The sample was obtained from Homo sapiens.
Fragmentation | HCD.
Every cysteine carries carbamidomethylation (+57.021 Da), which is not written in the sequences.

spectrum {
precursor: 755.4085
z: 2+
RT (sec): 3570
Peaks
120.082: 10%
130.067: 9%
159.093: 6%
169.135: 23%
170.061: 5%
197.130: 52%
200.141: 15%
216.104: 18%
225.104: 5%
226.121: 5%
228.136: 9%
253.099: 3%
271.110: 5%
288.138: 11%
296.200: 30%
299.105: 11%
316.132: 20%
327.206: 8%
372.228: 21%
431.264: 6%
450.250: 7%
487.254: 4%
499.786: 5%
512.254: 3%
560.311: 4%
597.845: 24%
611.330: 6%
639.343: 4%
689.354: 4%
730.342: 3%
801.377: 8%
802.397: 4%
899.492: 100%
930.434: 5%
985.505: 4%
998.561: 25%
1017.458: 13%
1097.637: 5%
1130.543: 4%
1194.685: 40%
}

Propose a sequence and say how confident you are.
WEPVVPLEEGLNK
Match probability: 0.99

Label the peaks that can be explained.
159.093 is immonium W | 169.135 is internal-PV-28 | 197.130 is internal-PV | 200.141 is internal-LN-28 | 228.136 is internal-LN | 288.138 is a2 | 296.200 is internal-PVV | 316.132 is b2 | 431.264 is y4 | 450.250 is y8^2 | 499.786 is y9^2 | 512.254 is b4 | 560.311 is y5 | 597.845 is y11^2 | 611.330 is b5 | 639.343 is internal-PLEEGL | 689.354 is y6 | 899.492 is y8 | 998.561 is y9 | 1097.637 is y10 | 1194.685 is y11

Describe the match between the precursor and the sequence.
We calculate m/z 755.4010, so the error is +9.9 ppm.

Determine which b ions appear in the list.
b2, b4 and b5.